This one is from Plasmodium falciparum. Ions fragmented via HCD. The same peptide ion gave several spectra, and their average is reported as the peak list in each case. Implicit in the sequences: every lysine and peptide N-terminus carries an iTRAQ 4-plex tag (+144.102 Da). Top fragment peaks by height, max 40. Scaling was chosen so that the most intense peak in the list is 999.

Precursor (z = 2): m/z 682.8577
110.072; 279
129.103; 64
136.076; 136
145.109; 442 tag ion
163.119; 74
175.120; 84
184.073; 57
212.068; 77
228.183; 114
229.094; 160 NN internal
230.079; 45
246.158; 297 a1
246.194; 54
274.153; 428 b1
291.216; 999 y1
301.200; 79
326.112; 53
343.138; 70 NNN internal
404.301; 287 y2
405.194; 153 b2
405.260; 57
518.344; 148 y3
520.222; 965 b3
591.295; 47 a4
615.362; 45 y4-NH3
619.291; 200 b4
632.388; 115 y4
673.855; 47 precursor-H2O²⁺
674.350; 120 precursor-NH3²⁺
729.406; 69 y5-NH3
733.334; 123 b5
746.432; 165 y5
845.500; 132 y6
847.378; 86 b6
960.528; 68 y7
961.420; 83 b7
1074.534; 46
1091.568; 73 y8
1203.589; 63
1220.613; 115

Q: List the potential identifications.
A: EMDVNNNIK, 99%

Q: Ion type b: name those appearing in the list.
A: b1, b2, b3, b4, b5, b6 and b7.

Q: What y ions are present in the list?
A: y1, y2, y3, y4, y5, y6, y7 and y8.

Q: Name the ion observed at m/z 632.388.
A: At m/z 632.388 the ion is y4, which denotes the last 4 residues (NNIK), charge 1+.